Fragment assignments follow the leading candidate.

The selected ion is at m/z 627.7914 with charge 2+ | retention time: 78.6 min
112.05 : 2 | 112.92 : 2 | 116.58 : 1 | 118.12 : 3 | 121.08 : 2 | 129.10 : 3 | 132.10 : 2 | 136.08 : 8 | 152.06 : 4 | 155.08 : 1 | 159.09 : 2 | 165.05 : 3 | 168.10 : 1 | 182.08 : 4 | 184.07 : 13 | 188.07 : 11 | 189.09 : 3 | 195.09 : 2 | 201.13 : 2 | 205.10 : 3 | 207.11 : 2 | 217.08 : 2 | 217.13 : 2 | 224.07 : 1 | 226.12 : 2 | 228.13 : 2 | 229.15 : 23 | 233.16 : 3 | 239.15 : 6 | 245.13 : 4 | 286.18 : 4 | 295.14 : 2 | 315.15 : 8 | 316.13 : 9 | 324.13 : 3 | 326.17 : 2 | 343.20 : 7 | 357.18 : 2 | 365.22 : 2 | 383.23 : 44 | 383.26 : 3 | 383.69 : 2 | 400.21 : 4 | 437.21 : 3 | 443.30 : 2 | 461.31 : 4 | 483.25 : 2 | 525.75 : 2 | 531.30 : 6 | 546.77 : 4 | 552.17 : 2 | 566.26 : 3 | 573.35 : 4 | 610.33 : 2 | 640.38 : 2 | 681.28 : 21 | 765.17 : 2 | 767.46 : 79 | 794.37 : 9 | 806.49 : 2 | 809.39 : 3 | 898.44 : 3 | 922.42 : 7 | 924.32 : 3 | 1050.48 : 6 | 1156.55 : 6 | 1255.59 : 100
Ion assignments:
* 205.10 = y1
* 195.09 = b2
* 324.13 = b3
* 437.21 = b4
* 566.26 = b5
* 681.28 = b6
* 794.37 = b7
* 922.42 = b8
* 1050.48 = b9
* 525.75 = b9^2
* 315.15 = y2-H2O
* 316.13 = y2-NH3
* 159.09 = immonium W
Sequences that fit: {"HGEIEDLQQW": "90%"}
Error: +0.5 ppm; Matched intensity: 16%; Backbone bonds with an ion: 8 of 9; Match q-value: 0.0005; Source protein: Dystonin (DST, Q03001); Residues: 6492-6501; Protein's organism: Homo sapiens; Stretches of unproven order: H1-G2

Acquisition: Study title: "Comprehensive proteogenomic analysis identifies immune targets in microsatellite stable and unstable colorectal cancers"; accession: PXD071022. The sample was sourced from Homo sapiens. The sample: material: primary tumor tissue (rectum); clinical group: rectum adenocarcinoma; extract: HLA class I peptides (W6/32 immunoprecipitation). The spectra come from peptides that were not subjected to protease digestion. Which instrument? Orbitrap Ascend.